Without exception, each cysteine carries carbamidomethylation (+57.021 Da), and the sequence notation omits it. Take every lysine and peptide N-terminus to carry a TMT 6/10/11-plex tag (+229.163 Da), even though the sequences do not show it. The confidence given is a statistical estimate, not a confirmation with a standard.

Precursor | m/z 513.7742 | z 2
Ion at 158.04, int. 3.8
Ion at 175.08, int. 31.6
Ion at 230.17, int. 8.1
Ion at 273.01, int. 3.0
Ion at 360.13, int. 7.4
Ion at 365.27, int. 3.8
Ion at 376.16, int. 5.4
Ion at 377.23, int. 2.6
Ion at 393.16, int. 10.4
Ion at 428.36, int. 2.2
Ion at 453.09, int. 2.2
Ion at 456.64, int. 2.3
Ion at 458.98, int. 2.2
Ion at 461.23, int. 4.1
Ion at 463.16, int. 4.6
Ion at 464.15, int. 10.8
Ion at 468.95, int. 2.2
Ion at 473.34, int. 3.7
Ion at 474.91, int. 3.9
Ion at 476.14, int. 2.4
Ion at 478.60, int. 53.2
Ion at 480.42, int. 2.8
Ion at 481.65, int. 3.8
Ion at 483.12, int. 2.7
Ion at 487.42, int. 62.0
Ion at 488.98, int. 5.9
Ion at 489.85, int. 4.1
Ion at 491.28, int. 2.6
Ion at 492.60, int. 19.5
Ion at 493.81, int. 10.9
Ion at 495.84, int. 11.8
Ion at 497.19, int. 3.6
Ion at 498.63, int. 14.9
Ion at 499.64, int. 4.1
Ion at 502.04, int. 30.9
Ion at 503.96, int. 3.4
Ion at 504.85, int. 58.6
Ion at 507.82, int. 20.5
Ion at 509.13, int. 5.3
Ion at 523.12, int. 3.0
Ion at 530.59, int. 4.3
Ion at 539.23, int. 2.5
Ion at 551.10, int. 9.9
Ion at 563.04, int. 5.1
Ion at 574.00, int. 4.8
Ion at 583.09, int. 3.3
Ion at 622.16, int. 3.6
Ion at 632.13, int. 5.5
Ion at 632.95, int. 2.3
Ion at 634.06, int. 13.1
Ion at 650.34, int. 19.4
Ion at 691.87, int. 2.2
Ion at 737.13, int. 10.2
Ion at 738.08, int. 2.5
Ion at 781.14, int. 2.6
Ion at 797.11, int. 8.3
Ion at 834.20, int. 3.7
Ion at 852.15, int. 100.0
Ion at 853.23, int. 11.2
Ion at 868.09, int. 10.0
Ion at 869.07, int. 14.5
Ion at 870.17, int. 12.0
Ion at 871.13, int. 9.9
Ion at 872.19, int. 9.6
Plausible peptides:
- YASVSDR	secure
Modified residues: only the fixed ones
Molecular formula: C41[13C]4H72N11[15N]O15
Precursor error: -0.6 ppm
Explained intensity: 43%
Bond coverage: 6 of 6
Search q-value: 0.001
Neutral mass: 1025.534 Da
Peak assignments:
158.04 y(1)-NH3
175.08 y(1)
393.16 b(1)
458.98 y(4)-NH3
464.15 b(2)
504.85 parent-H2O^2
523.12 a(3)
551.10 b(3)
563.04 y(5)
632.13 b(4)-H2O
632.95 b(4)-H2O iso1
634.06 y(6)
650.34 b(4)
737.13 b(5)
738.08 b(5) iso1
834.20 b(6)-H2O
852.15 b(6)
853.23 b(6) iso1

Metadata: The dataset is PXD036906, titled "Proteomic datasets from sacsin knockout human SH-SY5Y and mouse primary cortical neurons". This sample is of Mus musculus origin. The peptides result from digestion with trypsin. Ion dissociation was performed by CID. Low-resolution MS/MS; allow 0.5 m/z on fragment masses.